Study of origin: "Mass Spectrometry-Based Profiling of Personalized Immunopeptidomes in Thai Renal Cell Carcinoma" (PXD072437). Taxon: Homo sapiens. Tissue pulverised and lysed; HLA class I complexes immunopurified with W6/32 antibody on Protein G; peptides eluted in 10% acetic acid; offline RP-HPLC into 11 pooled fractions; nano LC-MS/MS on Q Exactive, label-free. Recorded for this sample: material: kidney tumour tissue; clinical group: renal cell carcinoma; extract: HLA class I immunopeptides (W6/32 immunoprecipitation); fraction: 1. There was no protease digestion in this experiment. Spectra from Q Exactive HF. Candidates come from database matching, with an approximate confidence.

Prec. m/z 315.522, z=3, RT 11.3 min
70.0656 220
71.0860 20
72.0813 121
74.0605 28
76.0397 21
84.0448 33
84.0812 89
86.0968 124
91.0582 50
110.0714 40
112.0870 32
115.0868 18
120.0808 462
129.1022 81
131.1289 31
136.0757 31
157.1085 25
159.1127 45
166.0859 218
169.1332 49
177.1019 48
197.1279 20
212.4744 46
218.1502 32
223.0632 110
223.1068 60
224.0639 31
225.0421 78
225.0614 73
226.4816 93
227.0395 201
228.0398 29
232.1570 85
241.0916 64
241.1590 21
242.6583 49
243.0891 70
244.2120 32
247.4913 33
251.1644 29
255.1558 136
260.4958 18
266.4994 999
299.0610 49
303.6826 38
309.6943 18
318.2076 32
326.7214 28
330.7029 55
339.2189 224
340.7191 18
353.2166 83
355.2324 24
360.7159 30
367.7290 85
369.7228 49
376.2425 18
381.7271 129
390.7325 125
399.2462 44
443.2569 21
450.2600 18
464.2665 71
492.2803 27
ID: RRGRPVGF [likely, 75%]
Assigned peaks: 166.0859 y1 | 223.1068 y2 | 157.1085 b2^2 | 255.1558 b4-NH3^2 | 303.6826 b5-NH3^2 | 353.2166 b6-NH3^2 | 381.7271 b7-NH3^2 | 70.0656 imm. P | 72.0813 imm. V | 112.0870 imm. R-NH3 | 120.0808 imm. F